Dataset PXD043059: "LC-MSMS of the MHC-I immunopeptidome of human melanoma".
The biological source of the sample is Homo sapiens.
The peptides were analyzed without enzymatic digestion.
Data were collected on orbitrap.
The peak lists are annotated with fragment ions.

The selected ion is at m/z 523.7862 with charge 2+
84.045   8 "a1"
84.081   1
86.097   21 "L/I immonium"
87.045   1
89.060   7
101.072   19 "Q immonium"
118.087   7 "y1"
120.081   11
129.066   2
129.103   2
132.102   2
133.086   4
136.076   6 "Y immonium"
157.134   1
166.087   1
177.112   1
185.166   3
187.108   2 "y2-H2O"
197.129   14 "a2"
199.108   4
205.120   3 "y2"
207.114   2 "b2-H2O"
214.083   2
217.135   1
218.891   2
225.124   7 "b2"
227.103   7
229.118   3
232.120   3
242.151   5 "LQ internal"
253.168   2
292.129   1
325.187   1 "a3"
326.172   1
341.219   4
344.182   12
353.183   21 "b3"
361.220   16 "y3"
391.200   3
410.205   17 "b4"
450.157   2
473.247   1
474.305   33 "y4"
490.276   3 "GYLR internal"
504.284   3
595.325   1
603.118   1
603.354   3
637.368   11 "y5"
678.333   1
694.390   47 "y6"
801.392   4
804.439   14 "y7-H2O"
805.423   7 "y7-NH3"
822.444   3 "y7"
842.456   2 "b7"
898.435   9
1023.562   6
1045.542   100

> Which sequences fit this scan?
(pyro)-QLQGYLRSV - confident

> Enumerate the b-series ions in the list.
b2, b3, b4 and b7.

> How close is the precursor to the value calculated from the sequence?
Error in ppm: +2.1 (calculated m/z 523.7851).

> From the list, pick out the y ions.
y1, y2, y3, y4, y5, y6 and y7.